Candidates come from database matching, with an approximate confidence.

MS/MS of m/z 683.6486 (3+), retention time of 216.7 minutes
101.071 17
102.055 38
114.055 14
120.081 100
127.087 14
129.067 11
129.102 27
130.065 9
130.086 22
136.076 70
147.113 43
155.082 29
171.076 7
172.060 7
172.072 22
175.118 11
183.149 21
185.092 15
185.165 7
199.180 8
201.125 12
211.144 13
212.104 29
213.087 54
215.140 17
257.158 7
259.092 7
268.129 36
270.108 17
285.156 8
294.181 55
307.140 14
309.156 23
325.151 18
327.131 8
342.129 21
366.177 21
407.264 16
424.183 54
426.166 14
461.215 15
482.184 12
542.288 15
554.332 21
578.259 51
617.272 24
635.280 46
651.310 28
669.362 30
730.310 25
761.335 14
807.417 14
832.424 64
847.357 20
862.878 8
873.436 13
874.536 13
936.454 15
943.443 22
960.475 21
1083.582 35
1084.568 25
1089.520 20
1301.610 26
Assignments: y1 at 147.11; y2 at 294.18; y3 at 407.26; y4 at 554.33; y5 at 669.36; y6 at 832.42; y7 at 960.48; y8 at 1089.52; y10 at 1301.61; y10++ at 651.31; b1 at 114.06; b2 at 171.08; b3 at 268.13; b4 at 325.15; y1-H2O at 129.10; y1-NH3 at 130.09; b4-H2O at 307.14; b6-H2O at 461.22; b9-H2O at 730.31; int. GP-CO at 127.09; int. GP at 155.08; int. DP-CO at 185.09; int. GPG at 212.10; int. DP at 213.09; int. PGD at 270.11; int. GPGP at 309.16; int. GPGD at 327.13; int. PDE at 342.13; int. PGPGD at 424.18; int. YDF at 426.17; int. PGDPD at 482.18; imm Q at 101.07; imm E at 102.06; imm F at 120.08; imm Y at 136.08
Best candidate: [Acetyl]-AGPGPGPGDPDEQYDFLFK
Estimated probability: 0.99
Mods: acetylation on the N-terminus
Monoisotopic mass: 2047.9163 Da
Precursor mass error: +3.7 ppm
Protein: Ras-related protein Rab-43 (RAB43, Q86YS6)
Location: 2-20
Organism: Homo sapiens
Order not shown by the fragments: P5-D9, P10-D11

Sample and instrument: Taxon: Homo sapiens. Recorded for this sample: material: cell line; strain: OVCA433. Digest: trypsin. Fragmentation was done with HCD.